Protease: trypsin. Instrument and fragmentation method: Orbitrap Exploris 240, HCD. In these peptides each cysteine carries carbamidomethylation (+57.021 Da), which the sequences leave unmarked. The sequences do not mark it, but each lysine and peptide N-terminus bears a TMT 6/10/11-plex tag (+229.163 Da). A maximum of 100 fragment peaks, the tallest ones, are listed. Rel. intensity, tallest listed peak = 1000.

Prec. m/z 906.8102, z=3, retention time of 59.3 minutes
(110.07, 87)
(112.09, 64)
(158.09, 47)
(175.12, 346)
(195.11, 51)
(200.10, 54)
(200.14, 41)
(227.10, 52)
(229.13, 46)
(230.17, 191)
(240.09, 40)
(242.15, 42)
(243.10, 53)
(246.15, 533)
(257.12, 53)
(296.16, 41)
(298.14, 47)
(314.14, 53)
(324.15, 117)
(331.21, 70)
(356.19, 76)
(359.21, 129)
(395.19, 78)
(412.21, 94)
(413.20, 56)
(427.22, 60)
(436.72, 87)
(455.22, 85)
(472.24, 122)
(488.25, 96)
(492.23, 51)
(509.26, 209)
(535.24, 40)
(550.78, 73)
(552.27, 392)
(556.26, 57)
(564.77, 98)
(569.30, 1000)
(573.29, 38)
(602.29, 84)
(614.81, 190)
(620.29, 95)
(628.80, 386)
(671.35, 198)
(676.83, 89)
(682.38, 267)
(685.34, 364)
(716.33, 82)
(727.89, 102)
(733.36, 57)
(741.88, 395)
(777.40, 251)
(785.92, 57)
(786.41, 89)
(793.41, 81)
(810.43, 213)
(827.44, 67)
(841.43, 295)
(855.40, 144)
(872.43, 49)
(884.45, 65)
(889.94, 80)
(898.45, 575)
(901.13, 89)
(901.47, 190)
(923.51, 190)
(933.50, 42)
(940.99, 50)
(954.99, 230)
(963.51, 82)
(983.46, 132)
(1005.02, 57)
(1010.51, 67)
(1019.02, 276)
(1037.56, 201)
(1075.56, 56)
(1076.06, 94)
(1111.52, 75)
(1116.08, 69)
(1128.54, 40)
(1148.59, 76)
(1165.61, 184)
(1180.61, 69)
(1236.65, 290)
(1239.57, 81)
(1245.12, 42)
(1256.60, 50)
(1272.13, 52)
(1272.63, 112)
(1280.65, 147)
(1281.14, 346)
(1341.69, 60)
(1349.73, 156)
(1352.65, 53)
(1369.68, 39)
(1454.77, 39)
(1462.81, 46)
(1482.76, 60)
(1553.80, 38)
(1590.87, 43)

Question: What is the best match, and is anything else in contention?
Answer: EENNRQQQLLAQNLQLPPEAR
Match confidence: very strong, 99%
Other possibilities: none

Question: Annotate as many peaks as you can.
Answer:
  112.09 imm R-NH3
  158.09 y1-NH3
  175.12 y1
  195.11 int PP
  200.10 int AQ
  227.10 int PE
  229.13 y2-NH3
  230.17 cleaved tag
  242.15 int QL
  243.10 int QN
  246.15 y2
  257.12 int QQ
  298.14 int PEA
  314.14 int AQN
  324.15 int PPE
  331.21 a1
  356.19 int QNL
  359.21 b1
  395.19 int PPEA
  427.22 int LAQN
  436.72 b5(2+)
  455.22 y4-NH3
  472.24 y4
  488.25 b2
  492.23 b6-NH3(2+)
  552.27 y5-NH3
  556.26 b7-NH3(2+)
  564.77 b7(2+)
  569.30 y5
  602.29 b3
  620.29 b8-NH3(2+)
  628.80 b8(2+)
  676.83 b9-NH3(2+)
  682.38 y6
  685.34 b9(2+)
  716.33 b4
  741.88 b10(2+)
  777.40 b11(2+)
  793.41 y7-NH3
  810.43 y7
  841.43 b12(2+)
  855.40 b5-NH3
  872.43 b5
  889.94 b13-NH3(2+)
  898.45 b13(2+)
  901.13 parent-NH3(3+)
  901.47 parent-NH3(3+) 13C
  923.51 y8
  954.99 b14(2+)
  983.46 b6-NH3
  1010.51 b15-NH3(2+)
  1019.02 b15(2+)
  1037.56 y9
  1075.56 b16(2+)
  1076.06 b16(2+) 13C
  1111.52 b7-NH3
  1116.08 y19(2+)
  1128.54 b7
  1148.59 y10-NH3
  1165.61 y10
  1180.61 y20(2+)
  1236.65 y11
  1239.57 b8-NH3
  1256.60 b8
  1341.69 a9
  1349.73 y12
  1352.65 b9-NH3
  1369.68 b9
  1454.77 a10
  1462.81 y13
  1482.76 b10
  1553.80 b11
  1590.87 y14

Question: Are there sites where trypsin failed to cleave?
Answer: 1, after R5.